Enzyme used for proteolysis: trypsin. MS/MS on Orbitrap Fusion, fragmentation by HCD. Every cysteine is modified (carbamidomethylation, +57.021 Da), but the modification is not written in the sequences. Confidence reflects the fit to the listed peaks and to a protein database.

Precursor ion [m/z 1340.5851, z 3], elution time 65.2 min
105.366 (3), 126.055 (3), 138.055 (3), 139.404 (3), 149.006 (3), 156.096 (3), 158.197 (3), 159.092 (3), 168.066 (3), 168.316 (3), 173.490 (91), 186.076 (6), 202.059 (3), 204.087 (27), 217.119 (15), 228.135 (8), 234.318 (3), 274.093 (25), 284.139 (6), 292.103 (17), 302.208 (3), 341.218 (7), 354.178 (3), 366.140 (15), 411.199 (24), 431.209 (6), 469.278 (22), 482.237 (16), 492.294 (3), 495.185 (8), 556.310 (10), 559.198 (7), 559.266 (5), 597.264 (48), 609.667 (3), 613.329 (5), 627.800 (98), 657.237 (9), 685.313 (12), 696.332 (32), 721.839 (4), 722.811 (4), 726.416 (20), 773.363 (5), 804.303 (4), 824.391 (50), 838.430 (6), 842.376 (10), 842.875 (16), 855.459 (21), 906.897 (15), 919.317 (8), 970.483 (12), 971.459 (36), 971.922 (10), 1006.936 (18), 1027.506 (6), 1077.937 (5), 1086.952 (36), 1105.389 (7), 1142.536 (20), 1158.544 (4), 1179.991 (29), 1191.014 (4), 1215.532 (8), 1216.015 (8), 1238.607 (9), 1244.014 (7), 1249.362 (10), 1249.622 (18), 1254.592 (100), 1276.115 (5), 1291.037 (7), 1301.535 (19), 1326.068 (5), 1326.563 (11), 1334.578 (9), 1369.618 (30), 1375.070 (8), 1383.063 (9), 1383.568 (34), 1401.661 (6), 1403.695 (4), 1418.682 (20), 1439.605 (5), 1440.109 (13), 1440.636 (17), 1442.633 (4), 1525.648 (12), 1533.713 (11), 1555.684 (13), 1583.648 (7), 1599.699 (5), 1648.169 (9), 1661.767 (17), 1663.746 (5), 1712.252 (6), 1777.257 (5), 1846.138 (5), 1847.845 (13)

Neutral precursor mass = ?
Evaluating 3 × (m/z − 1.00728) gives 4018.733 Da.

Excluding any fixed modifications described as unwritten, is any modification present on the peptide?
Nope.

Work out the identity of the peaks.
y2 +PT	217.12
y3 +H	354.18
y4 +G	411.20
y5 +A	482.24
y6 +D	597.26
y7 +V	696.33
y8 +Q	824.39
y9 +F	971.46
y11 +PW	1254.59
y11++	627.80
y12 +D	1369.62
y12++	685.31
y14 +DA	1555.68
y15++ +Q	842.38
y16++ +E	906.90
y18++ +AE	1006.94
y19++ +C	1086.95
y20++ +W	1179.99
y22++ +GA	1244.01
y23++ +D	1301.54
y24++ +Y	1383.06
y25++ +L	1439.61
b2 +LN	228.14
b3 +I	341.22
b4 +Q	469.28
b5 +S	556.31
b6 +G	613.33
b7 +L	726.42
b8 +E	855.46
b9 +D	970.48
b10 +G	1027.51
b11 +D	1142.54
b13 +LY	1418.68
b14 +D	1533.71
b16 +GA	1661.77
b17 +W	1847.85
y19-H2O++	1077.94
b8-NH3	838.43
b13-NH3	1401.66
precursor-H2O+++	1334.58
PW internal	284.14
PWF internal	431.21
PWFQ internal	559.27
PWFQVD internal	773.36
imm W	159.09
y15++ 13C	842.88
y25++ 13C	1440.11

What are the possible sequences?
1) LNIQSGLEDGDLYDGAWCAEEQDADPWFQVDAGHPT	very strong

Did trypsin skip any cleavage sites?
Missed sites: 0.